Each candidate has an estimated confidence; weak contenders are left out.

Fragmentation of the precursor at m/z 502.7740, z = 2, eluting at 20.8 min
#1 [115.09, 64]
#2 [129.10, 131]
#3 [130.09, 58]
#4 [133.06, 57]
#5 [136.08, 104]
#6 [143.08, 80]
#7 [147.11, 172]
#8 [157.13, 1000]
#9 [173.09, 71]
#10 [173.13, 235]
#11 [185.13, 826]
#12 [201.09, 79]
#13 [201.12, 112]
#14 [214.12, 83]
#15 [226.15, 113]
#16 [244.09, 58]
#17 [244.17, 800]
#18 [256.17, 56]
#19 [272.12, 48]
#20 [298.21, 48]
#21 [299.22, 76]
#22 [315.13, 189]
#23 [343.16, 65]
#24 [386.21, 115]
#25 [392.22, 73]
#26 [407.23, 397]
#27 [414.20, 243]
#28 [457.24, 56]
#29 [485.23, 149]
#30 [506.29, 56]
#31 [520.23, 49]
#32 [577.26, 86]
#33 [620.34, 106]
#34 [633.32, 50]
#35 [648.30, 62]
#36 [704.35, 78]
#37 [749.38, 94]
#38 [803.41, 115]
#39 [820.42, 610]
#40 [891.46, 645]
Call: IAAENVYPK
Confidence: 99%
PTMs: none
Elemental formula: C46H73N11O14
Monoisotopic mass: 1003.5338 Da
Precursor mass error: -0.4 ppm
Explained intensity: 82%
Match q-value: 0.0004
Order taken from the database: none
What each peak is:
#1 [115.09, 64] [AA-CO internal]
#2 [129.10, 131] [y1-H2O]
#3 [130.09, 58] [y1-NH3]
#4 [133.06, 57] [?]
#5 [136.08, 104] [imm. Y]
#6 [143.08, 80] [AA internal]
#7 [147.11, 172] [y1]
#8 [157.13, 1000] [a2]
#9 [173.09, 71] [AE-CO internal]
#10 [173.13, 235] [?]
#11 [185.13, 826] [b2]
#12 [201.09, 79] [AE internal]
#13 [201.12, 112] [?]
#14 [214.12, 83] [NV internal]
#15 [226.15, 113] [y2-H2O]
#16 [244.09, 58] [EN internal]
#17 [244.17, 800] [y2]
#18 [256.17, 56] [b3]
#19 [272.12, 48] [AAE internal]
#20 [298.21, 48] [?]
#21 [299.22, 76] [?]
#22 [315.13, 189] [AEN internal]
#23 [343.16, 65] [ENV internal]
#24 [386.21, 115] [?]
#25 [392.22, 73] [?]
#26 [407.23, 397] [y3]
#27 [414.20, 243] [AENV internal]
#28 [457.24, 56] [?]
#29 [485.23, 149] [?]
#30 [506.29, 56] [y4]
#31 [520.23, 49] [?]
#32 [577.26, 86] [?]
#33 [620.34, 106] [y5]
#34 [633.32, 50] [?]
#35 [648.30, 62] [?]
#36 [704.35, 78] [?]
#37 [749.38, 94] [y6]
#38 [803.41, 115] [?]
#39 [820.42, 610] [y7]
#40 [891.46, 645] [y8]

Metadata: The protease used was trypsin. The peptide ions were fragmented by HCD; the mass spectrometer was Q Exactive HF.